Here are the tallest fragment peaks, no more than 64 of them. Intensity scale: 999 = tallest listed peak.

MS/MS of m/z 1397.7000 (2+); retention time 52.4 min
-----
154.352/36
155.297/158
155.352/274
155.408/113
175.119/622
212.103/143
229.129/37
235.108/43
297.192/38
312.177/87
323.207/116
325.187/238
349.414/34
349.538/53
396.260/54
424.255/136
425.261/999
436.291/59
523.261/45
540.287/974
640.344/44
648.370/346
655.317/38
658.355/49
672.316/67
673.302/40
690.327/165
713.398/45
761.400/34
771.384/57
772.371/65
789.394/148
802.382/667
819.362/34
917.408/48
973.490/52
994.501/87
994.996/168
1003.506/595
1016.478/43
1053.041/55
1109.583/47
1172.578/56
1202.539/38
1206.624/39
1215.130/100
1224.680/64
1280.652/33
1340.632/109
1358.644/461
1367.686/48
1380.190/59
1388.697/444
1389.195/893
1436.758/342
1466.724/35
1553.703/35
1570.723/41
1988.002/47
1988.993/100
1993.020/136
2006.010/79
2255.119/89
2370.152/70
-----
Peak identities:
175.119,y1
212.103,int PN
235.108,b2
312.177,y2
323.207,int PPK
325.187,int PNL
424.255,int PNLV
425.261,y3
436.291,int PPKI
523.261,y4-NH3
540.287,y4
648.370,int PPKIPD
655.317,y5
672.316,b6-H2O
673.302,b6-NH3
690.327,b6
761.400,a7
771.384,b7-H2O
772.371,b7-NH3
789.394,b7
802.382,y6
917.408,y7
994.501,y17-H2O++
994.996,y17-NH3++
1003.506,y17++
1016.478,y8
1053.041,y18++
1109.583,y19++
1172.578,y9
1206.624,y21-NH3++
1215.130,y21++
1224.680,b11
1280.652,y22++
1340.632,y11-H2O
1358.644,y11
1388.697,parent-H2O++
1389.195,parent-NH3++
1436.758,b13
1553.703,y13-NH3
1570.723,y13
1988.002,y17-H2O
1988.993,y17-NH3
1993.020,b18
2006.010,y17
2255.119,b20
2370.152,b21
Top hit: SFMPNLVPPKIPDGERVDFDDIHR
Chance of being right: 99%
PTMs: none; Molecular formula: C125H192N34O37S; Explained intensity: 89%; Bond coverage: 16 of 23; Protein: Troponin T, cardiac muscle (TNNT2, P45379); Order taken from the database: S1-F2, P4-N5, P8-I11, P12-D13, G14-E15

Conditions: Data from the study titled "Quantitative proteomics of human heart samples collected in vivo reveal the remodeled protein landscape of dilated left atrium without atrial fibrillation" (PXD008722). Source organism: Homo sapiens. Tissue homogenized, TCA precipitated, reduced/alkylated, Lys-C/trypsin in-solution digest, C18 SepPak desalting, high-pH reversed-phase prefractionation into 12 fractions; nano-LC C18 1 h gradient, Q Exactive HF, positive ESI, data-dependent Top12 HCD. Experimental condition: material: right atrium biopsy; clinical group: mitral valve regurgitation; fraction: 2. The proteins underwent trypsin digestion. The data were collected using HCD fragmentation.